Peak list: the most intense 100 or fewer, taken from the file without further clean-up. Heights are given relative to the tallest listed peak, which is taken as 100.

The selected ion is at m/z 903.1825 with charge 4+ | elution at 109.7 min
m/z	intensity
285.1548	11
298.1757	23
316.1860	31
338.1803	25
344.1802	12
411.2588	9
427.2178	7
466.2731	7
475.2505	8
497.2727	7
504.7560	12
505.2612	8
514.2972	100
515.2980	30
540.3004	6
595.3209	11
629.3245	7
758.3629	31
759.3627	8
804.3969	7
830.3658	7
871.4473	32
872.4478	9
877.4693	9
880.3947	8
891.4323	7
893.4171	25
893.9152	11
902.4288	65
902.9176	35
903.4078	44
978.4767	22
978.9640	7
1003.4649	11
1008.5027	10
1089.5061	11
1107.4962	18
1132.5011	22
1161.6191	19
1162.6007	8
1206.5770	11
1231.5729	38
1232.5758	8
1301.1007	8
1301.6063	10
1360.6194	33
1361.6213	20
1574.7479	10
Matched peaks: b3 (338.1803); int LTE (344.1802); y7-H2O 2+ (427.2178); b4 (466.2731); y4-NH3 (497.2727); y8 2+ (504.7560); y8 2+ isotope (505.2612); y4 (514.2972); y4 isotope (515.2980); b5 (595.3209); y5 (629.3245); y6 (758.3629); y6 isotope (759.3627); y7 (871.4473); y7 isotope (872.4478); y16 2+ (978.9640); y8 (1008.5027); b23 2+ (1301.1007); b23 2+ isotope (1301.6063); b24-H2O 2+ (1360.6194)
What it could be:
* SLHKEHLTEGGNMAFHNHLNDFAHIEDPLER via the M+1 peak (85%)
Modified residues: none
Formula: C157H234N48O49S
Theoretical neutral mass: 3607.7015 Da
Intensity explained: 42%
Bonds covered: 9 of 30
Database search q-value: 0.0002
Protein match: Inorganic phosphate transporter PHO84 (PHO84, P25297)
Position in protein: 15-45
Taxon: Saccharomyces cerevisiae
Residues the ladder does not order: S1-H3, H6-F15, H16-A23, P28-R31

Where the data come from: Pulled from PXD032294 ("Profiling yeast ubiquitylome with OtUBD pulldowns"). Organism of origin: Saccharomyces cerevisiae. Sample conditions: material: whole cell lysate, affinity pulldown eluate; medium: YPD; time: mid-exponential phase. Proteolysis was carried out with trypsin. The spectra were recorded on Q Exactive.